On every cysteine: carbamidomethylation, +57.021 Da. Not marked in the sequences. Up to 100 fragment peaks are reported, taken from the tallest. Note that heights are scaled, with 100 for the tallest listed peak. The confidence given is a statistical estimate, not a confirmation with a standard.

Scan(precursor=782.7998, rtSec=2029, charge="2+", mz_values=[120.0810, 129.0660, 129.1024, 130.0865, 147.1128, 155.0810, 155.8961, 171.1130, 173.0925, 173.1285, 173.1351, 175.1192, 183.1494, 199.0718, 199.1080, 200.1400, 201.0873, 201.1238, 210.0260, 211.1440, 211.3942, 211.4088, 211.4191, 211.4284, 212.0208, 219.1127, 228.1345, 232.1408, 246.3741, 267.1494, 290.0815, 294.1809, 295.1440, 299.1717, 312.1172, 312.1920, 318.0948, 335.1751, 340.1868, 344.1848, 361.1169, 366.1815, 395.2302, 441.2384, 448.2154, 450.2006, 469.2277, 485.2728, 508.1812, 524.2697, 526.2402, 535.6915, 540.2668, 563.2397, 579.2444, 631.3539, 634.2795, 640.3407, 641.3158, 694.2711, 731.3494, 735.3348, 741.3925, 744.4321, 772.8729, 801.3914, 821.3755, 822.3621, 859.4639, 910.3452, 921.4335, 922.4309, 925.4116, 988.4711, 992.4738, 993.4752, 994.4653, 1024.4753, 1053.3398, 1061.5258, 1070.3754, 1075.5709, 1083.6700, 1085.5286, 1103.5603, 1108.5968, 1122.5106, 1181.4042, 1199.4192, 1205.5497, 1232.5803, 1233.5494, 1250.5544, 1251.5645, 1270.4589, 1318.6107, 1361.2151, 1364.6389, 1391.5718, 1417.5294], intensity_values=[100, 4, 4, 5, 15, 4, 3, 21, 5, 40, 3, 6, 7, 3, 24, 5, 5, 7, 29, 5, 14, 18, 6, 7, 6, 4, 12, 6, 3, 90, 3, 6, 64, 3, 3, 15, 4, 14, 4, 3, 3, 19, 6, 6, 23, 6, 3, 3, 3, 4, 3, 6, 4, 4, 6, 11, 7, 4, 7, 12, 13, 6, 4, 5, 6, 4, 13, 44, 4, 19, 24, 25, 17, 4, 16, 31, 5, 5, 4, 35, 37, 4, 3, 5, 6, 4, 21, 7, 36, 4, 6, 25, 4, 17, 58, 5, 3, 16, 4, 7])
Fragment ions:
y1+ +K: 147.1128
y3+ +GM: 335.1751
y4+ +D: 450.2006
y5+ +E: 579.2444
y6+ +D: 694.2711
y8+ +SE: 910.3452
y9+ +C: 1070.3754
y9++: 535.6915
y10+ +E: 1199.4192
y11+ +A: 1270.4589
y12+ +F: 1417.5294
b2+ +FF: 295.1440
b3+ +A: 366.1815
y1-H2O+: 129.1024
y1-NH3+: 130.0865
y10-H2O+: 1181.4042
a2+: 267.1494
int AEC: 361.1169
immonium F: 120.0810
Candidates: {"FFAECSEDEDGMK": "99%"}
Chemical formula: C65H93N15O26S2; Mass error: -0.5 ppm; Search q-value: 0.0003; Protein: Probable phosphoketolase (slr0453, P74690); Location: 121-133; Species: Synechocystis sp.; Precursor neutral mass: 1563.585 Da; Residues the ladder does not order: S6-E7, G11-M12

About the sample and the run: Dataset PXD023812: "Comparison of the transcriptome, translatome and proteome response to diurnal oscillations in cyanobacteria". The sample originates from Synechocystis sp. PCC 6803 substr. GT-I. Recorded for this sample: strain: PCC 6803 substrain GT-I; material: cells; medium: BG-11; setting: turbidostat photobioreactor, artificial day-night light regime, 7% CO2. The peptides come from proteins digested with trypsin. Data were collected with HCD fragmentation on Q Exactive HF.